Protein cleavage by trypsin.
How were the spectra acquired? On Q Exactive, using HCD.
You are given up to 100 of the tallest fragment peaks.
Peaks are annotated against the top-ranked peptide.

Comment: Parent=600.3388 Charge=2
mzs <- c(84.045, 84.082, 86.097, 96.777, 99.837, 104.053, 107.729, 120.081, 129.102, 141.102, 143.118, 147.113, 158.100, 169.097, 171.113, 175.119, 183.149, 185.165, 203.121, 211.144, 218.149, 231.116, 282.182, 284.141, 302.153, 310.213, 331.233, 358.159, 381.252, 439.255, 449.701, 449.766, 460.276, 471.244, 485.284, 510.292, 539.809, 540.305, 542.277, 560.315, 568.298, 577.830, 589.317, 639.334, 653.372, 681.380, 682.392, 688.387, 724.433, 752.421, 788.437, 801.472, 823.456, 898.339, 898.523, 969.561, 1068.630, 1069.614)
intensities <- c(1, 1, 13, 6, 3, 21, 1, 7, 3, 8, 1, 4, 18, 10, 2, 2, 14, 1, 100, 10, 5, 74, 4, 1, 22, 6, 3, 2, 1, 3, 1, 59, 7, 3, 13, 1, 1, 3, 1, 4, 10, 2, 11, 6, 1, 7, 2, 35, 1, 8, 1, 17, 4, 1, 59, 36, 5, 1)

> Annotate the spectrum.
147.113 [y(1)] | 218.149 [y(2)] | 331.233 [y(3)] | 460.276 [y(4)] | 589.317 [y(5)] | 688.387 [y(6)] | 801.472 [y(7)] | 898.523 [y(8)] | 449.766 [y(8)^2] | 969.561 [y(9)] | 485.284 [y(9)^2] | 1068.630 [y(10)] | 231.116 [b(2)] | 302.153 [b(3)] | 129.102 [y(1)-H2O] | 284.141 [b(3)-H2O] | 203.121 [a(2)] | 141.102 [internal AP-CO] | 143.118 [internal VA-CO] | 169.097 [internal AP] | 171.113 [internal VA] | 183.149 [internal PI-CO] | 211.144 [internal PI] | 282.182 [internal API] | 310.213 [internal PIV] | 358.159 [internal VEE] | 381.252 [internal VAPI] | 439.255 [internal PIVE] | 471.244 [internal IVEE] | 568.298 [internal PIVEE] | 681.380 [internal PIVEEI] | 84.045 [Imm-E-H2O] | 84.082 [Imm-K-NH3] | 86.097 [Imm-L/I] | 104.053 [Imm-M]

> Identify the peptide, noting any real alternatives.
MVAPIVEEIAK
Confidence in the match: 0.99

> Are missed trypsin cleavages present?
No missed cleavages.